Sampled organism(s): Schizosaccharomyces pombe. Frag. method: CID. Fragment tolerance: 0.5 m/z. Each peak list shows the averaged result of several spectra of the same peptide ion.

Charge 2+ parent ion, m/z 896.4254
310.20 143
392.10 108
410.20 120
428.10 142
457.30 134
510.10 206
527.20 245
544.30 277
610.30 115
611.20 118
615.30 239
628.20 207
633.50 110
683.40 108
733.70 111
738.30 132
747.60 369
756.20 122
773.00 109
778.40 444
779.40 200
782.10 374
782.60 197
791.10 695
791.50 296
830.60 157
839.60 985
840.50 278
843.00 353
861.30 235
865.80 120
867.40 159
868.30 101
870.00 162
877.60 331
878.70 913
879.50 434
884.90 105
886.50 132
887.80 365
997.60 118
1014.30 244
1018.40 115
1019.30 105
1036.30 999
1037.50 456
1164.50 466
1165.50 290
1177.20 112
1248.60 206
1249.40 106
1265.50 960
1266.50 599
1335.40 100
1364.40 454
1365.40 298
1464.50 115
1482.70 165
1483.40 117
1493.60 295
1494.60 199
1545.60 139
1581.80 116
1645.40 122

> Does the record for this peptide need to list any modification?
No, none to report.

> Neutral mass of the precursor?
Neutral mass = 2 × (m/z − 1.00728) = 1790.836 Da.

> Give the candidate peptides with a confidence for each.
- NPSEVTKEEYASFYK | 0.99

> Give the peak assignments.
y2: 310.20
b4-H2O: 410.20
b4: 428.10
y3: 457.30
b5-NH3: 510.10
b5: 527.20
y4: 544.30
b6-H2O: 610.30
b6-NH3: 611.20
y5: 615.30
b6: 628.20
y10 2+: 633.50
b7-H2O or y12-H2O 2+: 738.30
y12 2+: 747.60
b7: 756.20
y6: 778.40
y6 M+1: 779.40
y13 2+: 791.10
y14 2+: 839.60
b8-H2O: 867.40
p-H2O 2+: 887.80
b9: 1014.30
y8-H2O: 1018.40
y8: 1036.30
y8 M+1: 1037.50
y9: 1164.50
y9 M+1: 1165.50
b11: 1248.60
b11 M+1: 1249.40
y10: 1265.50
y10 M+1: 1266.50
b12: 1335.40
y11: 1364.40
y11 M+1: 1365.40
b13-H2O: 1464.50
b13: 1482.70
y12: 1493.60
y12 M+1: 1494.60

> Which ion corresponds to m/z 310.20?
m/z 310.20 is due to y2, that is, the last 2 residues (YK), charge 1+.

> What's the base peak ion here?
The ion y8 gives the peak at m/z 1036.30; it corresponds to the last 8 residues (EEYASFYK), charge 1+.

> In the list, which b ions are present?
b4, b5, b6, b7, b9, b11, b12 and b13.